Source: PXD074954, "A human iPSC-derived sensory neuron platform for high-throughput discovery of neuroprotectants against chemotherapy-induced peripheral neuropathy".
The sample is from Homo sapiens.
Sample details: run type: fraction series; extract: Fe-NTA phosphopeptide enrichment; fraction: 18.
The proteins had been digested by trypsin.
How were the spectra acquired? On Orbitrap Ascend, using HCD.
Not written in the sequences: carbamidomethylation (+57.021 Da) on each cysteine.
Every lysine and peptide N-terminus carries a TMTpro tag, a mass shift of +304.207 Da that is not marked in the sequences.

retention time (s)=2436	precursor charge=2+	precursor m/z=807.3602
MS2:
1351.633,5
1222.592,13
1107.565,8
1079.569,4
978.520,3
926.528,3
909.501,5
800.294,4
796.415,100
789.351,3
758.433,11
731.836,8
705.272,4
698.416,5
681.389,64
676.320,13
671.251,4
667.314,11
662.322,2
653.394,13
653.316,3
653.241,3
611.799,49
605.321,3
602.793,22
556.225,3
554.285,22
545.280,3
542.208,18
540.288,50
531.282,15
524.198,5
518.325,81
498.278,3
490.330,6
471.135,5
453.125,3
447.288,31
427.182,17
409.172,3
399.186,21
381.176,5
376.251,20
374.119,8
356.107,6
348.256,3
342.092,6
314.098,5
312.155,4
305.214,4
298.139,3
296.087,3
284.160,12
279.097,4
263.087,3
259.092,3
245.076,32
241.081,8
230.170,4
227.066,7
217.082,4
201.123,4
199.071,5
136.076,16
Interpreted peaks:
  263.087 y2
  376.251 b1
  447.288 b2
  518.325 b3
  681.389 b4
  796.415 b5
  909.501 b6
  978.520 b7
  1107.565 b8
  1222.592 b9
  1351.633 b10
  245.076 y2-H2O
  374.119 y3-H2O
  800.294 y7-H2O
  348.256 a1
  490.330 a3
  653.394 a4
  1079.569 a8
  199.071 int. S(-h2o)E
  241.081 int. EE-H2O
  259.092 int. EE
  279.097 int. YD
  296.087 int. S(-h2o)ED-H2O
  298.139 int. DIS(-h2o)
  312.155 int. IS(-h2o)E
  314.098 int. S(-h2o)ED
  427.182 int. DIS(-h2o)E
  136.076 Imm-Y
  305.214 cleaved tag
Likeliest peptide: AAAYDIS(-h2o)EDEED (prob. 85%)
Modifications: dehydration on S7 | Elemental formula: C62[13C]7H101N13[15N]2O29 | Theoretical neutral mass: 1612.7065 Da | Mass error: -0.4 ppm | Protein's organism: Homo sapiens | Neutral mass: 1612.706 Da | Residues whose order the peaks leave open: E11-D12